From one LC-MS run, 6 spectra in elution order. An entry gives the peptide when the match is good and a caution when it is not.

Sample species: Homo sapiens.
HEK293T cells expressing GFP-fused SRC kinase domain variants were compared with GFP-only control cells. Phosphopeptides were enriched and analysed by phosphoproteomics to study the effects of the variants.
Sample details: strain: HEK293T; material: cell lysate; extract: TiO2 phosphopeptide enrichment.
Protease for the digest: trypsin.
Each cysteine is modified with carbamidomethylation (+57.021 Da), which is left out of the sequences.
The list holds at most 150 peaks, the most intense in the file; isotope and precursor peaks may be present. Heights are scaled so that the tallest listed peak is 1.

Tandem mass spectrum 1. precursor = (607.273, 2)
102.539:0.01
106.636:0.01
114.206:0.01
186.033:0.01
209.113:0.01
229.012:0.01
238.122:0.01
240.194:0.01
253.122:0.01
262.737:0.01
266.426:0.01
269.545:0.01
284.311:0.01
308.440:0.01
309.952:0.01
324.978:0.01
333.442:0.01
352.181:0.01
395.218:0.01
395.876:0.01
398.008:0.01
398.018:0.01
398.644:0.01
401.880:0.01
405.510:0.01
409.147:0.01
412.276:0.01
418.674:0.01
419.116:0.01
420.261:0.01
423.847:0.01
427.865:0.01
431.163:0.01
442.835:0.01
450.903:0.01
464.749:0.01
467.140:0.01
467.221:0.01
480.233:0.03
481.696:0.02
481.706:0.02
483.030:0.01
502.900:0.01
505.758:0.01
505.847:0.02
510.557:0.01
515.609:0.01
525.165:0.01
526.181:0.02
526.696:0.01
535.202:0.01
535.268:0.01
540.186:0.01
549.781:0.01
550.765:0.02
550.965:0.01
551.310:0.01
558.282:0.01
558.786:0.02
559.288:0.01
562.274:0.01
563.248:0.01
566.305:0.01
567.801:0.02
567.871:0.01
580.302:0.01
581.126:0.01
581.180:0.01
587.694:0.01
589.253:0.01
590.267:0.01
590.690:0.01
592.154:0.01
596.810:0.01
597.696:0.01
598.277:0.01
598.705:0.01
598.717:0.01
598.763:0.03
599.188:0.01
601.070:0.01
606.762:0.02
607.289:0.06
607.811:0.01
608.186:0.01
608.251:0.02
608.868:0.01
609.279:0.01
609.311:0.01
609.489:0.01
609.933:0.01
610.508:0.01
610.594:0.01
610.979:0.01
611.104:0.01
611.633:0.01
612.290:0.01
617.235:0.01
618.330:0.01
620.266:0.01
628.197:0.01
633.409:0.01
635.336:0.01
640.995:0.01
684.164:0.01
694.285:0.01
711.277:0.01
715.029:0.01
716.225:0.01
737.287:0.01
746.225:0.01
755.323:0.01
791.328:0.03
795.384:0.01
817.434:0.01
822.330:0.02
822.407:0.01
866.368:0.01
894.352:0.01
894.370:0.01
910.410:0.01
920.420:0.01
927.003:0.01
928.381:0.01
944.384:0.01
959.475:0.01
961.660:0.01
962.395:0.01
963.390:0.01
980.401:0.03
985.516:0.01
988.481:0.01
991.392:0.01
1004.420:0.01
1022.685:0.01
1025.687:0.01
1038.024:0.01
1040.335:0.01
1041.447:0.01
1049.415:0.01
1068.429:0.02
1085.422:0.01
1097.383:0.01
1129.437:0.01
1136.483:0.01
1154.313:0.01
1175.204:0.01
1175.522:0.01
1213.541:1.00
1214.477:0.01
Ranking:
- REHGVY[+79.9663]ASSK (90%)
Elemental formula: C48H77N16O19P | Monoisotopic mass: 1212.5289 Da | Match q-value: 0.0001 | Protein: Pre-mRNA-splicing factor ATP-dependent RNA helicase PRP16 (DHX38, Q92620) | Residues: 140-149
Annotation:
791.328 y7
928.381 y8
480.233 b4
822.330 b6
980.401 b8
617.235 y5-18
562.274 b5-17
962.395 b8-18
963.390 b8-17
481.696 b8-18^2+
1049.415 b9-18
395.218 a3
558.282 precursor-98^2+
598.277 precursor-18^2+
598.763 precursor-17^2+
1213.541 precursor

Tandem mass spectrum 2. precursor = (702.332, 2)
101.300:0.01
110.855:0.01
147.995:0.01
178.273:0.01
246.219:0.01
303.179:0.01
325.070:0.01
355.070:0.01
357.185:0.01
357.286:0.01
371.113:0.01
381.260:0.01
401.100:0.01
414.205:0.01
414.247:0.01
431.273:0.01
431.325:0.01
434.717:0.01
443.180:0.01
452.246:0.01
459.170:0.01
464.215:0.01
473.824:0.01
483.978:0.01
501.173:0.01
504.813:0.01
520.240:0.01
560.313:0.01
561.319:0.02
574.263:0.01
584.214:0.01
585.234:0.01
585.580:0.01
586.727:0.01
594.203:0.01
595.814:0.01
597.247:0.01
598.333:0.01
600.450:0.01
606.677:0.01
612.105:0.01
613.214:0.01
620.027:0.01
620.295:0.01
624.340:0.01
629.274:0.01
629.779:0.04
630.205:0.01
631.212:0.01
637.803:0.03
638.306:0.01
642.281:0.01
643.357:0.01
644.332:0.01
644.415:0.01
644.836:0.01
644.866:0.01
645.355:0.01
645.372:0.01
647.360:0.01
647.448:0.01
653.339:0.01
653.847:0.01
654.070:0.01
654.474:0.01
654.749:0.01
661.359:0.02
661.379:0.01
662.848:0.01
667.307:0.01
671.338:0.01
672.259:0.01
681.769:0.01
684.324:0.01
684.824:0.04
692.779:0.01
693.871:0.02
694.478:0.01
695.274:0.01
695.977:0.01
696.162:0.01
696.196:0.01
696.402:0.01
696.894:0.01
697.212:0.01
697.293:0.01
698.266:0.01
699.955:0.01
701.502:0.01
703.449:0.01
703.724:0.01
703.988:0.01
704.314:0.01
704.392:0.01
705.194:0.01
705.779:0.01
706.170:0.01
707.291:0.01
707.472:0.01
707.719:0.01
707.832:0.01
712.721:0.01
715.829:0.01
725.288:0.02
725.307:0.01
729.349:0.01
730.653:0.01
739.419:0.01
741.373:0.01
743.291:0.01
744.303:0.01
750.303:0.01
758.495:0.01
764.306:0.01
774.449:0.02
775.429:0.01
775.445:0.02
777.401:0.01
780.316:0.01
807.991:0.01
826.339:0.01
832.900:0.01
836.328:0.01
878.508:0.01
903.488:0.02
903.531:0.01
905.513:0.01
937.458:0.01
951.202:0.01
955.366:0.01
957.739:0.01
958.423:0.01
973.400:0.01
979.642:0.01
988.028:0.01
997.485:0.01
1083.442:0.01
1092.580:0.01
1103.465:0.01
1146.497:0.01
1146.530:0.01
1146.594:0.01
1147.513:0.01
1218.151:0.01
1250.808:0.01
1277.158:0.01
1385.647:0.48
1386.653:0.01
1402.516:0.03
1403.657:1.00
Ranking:
- EKY[+79.9663]EITEQRK (90%)
Elemental formula: C57H95N16O23P | Monoisotopic mass: 1402.6494 Da | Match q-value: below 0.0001 | Protein: Large ribosomal subunit protein eL6 (RPL6, Q02878) | Residues: 238-247
Annotation:
431.273 y3
560.313 y4
661.359 y5
774.449 y6
903.488 y7
452.246 y7^2+
1146.530 y8
637.803 y9^2+
501.173 b3
630.205 b4
743.291 b5
973.400 b7
629.274 b9^2+
414.247 y3-17
643.357 y5-18
644.332 y5-17
725.288 b5-18
826.339 b6-18
955.366 b7-18
1083.442 b8-18
653.339 precursor-98^2+
1403.657 precursor
638.306 y9^2+ 13C
775.445 y6 13C

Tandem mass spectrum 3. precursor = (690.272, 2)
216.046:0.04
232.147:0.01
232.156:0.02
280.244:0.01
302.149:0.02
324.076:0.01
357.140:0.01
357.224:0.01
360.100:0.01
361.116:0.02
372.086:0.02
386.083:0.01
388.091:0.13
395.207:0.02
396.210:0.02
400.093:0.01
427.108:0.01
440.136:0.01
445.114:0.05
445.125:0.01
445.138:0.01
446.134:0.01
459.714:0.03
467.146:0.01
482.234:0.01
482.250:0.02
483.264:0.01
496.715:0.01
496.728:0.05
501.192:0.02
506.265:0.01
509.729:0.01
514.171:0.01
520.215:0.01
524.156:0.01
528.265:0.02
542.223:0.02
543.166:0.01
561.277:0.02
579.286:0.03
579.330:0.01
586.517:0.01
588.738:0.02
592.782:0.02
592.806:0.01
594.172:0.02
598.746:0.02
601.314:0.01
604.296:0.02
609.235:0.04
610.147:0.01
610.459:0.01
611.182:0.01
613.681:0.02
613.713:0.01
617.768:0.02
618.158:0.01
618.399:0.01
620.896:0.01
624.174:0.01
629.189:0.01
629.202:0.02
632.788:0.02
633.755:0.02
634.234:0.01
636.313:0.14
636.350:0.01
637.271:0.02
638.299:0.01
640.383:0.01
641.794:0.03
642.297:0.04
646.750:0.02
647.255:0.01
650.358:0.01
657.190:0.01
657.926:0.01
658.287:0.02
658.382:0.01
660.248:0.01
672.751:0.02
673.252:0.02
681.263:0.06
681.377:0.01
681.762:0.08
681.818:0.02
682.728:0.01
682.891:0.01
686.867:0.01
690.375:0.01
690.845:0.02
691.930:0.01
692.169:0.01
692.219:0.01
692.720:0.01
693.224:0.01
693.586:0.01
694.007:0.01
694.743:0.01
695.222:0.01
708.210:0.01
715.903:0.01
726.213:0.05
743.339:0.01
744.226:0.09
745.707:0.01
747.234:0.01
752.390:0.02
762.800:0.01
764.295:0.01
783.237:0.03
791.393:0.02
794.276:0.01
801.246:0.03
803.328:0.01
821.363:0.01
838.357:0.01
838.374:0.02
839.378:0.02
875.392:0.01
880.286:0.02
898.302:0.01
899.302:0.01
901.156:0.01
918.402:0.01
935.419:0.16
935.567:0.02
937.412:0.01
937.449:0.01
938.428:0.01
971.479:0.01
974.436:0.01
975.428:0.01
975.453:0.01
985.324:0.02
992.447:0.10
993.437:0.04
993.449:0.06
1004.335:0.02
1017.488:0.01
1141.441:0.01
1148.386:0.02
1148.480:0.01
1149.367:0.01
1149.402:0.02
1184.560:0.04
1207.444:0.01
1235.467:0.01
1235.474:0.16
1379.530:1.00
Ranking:
- SGY[+79.9663]GPSDGPSYGR (99%)
Elemental formula: C55H79N16O24P | Monoisotopic mass: 1378.5191 Da | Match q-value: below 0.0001 | Protein: BAG family molecular chaperone regulator 4 (BAG4, O95429) | Residues: 7-19
Annotation:
395.207 y3
482.234 y4
579.286 y5
636.313 y6
838.374 y8
935.419 y9
992.447 y10
496.728 y10^2+
1235.474 y11
646.750 y12^2+
388.091 b3
445.114 b4
629.202 b6
744.226 b7
801.246 b8
898.302 b9
985.324 b10
1148.386 b11
561.277 y5-18
918.402 y9-17
974.436 y10-18
609.235 y11-18^2+
427.108 b4-18
524.156 b5-18
611.182 b6-18
726.213 b7-18
783.237 b8-18
880.286 b9-18
360.100 a3
681.263 precursor-18^2+
681.762 precursor-17^2+
1379.530 precursor
357.140 int. GPSD
647.255 y12^2+ 13C
899.302 b9 13C
993.449 y10 13C

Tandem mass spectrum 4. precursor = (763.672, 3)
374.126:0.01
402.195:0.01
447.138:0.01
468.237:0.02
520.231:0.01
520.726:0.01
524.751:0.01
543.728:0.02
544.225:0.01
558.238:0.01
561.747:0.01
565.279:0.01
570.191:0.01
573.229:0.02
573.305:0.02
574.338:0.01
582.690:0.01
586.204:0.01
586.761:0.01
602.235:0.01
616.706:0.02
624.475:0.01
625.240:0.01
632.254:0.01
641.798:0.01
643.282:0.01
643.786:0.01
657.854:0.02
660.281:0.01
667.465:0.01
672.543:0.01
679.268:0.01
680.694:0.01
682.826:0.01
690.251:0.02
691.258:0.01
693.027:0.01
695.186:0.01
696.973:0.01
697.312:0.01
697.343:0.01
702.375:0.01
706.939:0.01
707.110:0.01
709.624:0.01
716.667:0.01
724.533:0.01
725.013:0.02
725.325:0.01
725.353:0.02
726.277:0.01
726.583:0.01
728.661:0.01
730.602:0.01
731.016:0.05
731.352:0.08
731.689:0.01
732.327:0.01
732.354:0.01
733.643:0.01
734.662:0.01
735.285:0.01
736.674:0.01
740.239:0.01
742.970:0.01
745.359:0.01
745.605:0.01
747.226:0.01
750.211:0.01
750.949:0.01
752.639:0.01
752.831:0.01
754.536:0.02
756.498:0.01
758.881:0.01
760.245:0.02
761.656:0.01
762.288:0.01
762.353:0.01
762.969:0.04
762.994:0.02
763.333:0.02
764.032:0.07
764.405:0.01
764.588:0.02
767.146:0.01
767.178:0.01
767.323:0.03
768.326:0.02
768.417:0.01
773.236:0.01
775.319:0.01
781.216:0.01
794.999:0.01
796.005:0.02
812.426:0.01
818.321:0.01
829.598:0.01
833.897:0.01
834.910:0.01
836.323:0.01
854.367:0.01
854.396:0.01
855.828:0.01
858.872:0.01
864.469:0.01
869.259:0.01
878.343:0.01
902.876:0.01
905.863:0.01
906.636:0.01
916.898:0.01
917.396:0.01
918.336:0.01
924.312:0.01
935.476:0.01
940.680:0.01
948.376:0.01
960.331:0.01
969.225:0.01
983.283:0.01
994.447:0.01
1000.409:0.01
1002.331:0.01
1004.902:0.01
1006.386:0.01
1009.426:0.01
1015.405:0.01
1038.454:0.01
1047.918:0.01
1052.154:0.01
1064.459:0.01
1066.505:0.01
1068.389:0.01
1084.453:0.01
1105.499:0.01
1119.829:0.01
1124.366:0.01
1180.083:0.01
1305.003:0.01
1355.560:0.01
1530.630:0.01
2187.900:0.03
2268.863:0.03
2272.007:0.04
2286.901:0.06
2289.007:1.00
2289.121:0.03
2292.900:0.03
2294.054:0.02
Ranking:
- AERTS[+79.9663]PSS[+79.9663]PAPLPHQEATPR (35%)
- AERTS[+79.9663]PS[+79.9663]SPAPLPHQEATPR (10%)
- AERT[+79.9663]SPSS[+79.9663]PAPLPHQEATPR (5%)
The doubt is over which residue is modified.
Annotation (best match):
573.305 y5
935.476 y8
468.237 y8^2+
625.240 b5
858.872 b15^2+
1009.426 b18^2+
732.327 y13-17^2+
878.343 b8-98
1000.409 b18-18^2+
731.016 precursor-98^3+
2289.007 precursor
731.352 precursor-98^3+ 13C
731.689 precursor-98^3+ 13C2

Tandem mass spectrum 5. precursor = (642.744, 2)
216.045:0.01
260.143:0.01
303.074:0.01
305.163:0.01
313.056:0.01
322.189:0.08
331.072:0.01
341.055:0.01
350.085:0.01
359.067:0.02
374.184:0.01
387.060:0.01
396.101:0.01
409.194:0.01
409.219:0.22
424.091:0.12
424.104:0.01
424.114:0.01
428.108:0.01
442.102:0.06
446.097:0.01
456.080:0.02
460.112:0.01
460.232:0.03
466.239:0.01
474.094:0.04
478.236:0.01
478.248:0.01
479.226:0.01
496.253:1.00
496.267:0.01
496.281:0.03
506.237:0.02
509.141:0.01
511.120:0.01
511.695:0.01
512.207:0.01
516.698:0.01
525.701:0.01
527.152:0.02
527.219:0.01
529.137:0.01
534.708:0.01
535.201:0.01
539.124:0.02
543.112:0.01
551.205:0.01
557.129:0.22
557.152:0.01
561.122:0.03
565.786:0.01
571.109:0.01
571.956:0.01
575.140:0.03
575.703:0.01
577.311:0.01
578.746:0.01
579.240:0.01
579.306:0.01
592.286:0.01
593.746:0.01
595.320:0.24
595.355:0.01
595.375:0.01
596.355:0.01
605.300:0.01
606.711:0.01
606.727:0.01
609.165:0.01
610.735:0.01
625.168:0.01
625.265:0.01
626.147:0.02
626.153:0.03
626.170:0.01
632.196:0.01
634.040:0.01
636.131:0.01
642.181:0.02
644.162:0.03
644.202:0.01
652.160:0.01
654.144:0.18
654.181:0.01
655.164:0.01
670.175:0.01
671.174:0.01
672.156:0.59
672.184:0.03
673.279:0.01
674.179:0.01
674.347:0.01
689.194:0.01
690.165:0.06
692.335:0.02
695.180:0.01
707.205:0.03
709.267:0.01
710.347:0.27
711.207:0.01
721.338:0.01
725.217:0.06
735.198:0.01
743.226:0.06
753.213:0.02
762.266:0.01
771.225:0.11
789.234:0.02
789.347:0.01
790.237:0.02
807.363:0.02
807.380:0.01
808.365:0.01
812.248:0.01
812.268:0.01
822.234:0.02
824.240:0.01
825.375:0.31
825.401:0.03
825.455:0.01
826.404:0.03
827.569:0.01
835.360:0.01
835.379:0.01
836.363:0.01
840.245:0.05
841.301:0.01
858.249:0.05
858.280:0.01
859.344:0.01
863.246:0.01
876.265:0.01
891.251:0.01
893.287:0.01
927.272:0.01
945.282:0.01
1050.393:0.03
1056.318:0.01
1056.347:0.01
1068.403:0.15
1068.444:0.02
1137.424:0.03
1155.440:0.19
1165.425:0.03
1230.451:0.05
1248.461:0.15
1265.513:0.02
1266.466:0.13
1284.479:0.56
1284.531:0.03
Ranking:
- ESY[+79.9663]DDVSSFR (99%)
Elemental formula: C51H74N13O24P | Monoisotopic mass: 1283.4707 Da | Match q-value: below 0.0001 | Protein: Probable rRNA-processing protein EBP2 (EBNA1BP2, Q99848) | Residues: 263-272
Annotation:
322.189 y2
409.219 y3
496.253 y4
595.320 y5
710.347 y6
825.375 y7
1068.403 y8
534.708 y8^2+
1155.440 y9
460.112 b3
575.140 b4
690.165 b5
789.234 b6
876.265 b7
305.163 y2-17
478.236 y4-18
479.226 y4-17
577.311 y5-18
692.335 y6-18
807.363 y7-18
1050.393 y8-18
525.701 y8-18^2+
1137.424 y9-18
442.102 b3-18
557.129 b4-18
672.156 b5-18
771.225 b6-18
858.249 b7-18
945.282 b8-18
1284.479 precursor
303.074 int. SY[+79.9663]-28
313.056 int. SY[+79.9663]-18
331.072 int. SY[+79.9663]
359.067 int. Y[+79.9663]D
446.097 int. SY[+79.9663]D
474.094 int. Y[+79.9663]DD
561.122 int. SY[+79.9663]DD
790.237 b6 13C
808.365 y7-18 13C

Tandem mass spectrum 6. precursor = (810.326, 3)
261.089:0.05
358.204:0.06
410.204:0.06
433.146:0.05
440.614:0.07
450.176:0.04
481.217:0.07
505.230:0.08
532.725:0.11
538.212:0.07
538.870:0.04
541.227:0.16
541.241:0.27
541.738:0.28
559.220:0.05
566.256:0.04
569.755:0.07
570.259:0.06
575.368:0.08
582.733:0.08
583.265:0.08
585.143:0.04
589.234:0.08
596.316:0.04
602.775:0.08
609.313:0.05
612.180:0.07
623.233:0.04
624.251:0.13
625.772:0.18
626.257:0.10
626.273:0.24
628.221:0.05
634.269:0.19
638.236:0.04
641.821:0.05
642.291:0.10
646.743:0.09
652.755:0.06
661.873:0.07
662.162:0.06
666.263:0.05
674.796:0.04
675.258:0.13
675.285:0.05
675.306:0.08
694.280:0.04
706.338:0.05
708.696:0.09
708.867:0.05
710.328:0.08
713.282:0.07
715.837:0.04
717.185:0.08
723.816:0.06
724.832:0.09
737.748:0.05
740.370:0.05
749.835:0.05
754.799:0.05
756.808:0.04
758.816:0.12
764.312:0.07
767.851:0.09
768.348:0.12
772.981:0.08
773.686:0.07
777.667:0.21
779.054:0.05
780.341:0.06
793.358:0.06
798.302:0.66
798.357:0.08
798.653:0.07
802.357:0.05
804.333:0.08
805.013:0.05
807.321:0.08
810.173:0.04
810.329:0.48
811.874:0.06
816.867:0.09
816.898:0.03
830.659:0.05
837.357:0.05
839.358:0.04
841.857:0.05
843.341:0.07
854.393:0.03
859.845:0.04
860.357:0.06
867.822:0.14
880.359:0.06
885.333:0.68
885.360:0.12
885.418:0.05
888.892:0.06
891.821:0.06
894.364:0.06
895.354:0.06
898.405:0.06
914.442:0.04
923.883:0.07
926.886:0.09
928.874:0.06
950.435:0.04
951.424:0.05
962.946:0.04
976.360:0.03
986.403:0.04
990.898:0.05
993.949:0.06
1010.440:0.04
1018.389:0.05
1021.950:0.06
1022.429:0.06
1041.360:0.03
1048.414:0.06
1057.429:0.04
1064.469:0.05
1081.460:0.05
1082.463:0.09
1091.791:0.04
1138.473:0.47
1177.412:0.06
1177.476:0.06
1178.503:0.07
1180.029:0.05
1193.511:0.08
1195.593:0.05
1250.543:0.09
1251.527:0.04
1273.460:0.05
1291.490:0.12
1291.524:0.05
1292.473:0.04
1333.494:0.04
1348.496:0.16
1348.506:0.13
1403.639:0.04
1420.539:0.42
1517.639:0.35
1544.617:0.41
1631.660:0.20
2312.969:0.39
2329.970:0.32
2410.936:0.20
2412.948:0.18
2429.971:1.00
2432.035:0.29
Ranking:
- DLLHSEGS[+79.9663]ENEGPVSSSSSDCR (45%)
- DLLHS[+79.9663]EGSENEGPVSSSSSDCR (40%)
The doubt is over which residue is modified.
Protein: Serine/threonine-protein phosphatase 4 regulatory subunit 2 (PPP4R2, Q9NY27) | Residues: 357-378
Annotation (best match):
450.176 y3
624.251 y5
798.302 y7
885.333 y8
1081.460 y10
541.227 y10^2+
1138.473 y11
569.755 y11^2+
634.269 y12^2+
867.822 y16^2+
1048.414 b9
1291.490 b11
1348.506 b12
1544.617 b14
1631.660 b15
859.845 b16^2+
433.146 y3-17
950.435 b9-98
1064.469 b10-98
532.725 b10-98^2+
1193.511 b11-98
1273.460 b11-18
1250.543 b12-98
625.772 b12-98^2+
723.816 b14-98^2+
764.312 b14-17^2+
807.321 b15-18^2+
854.393 b17-98^2+
894.364 b17-18^2+
777.667 precursor-98^3+
804.333 precursor-18^3+
810.329 precursor^3+
570.259 y11^2+ 13C
626.273 b12-98^2+ 13C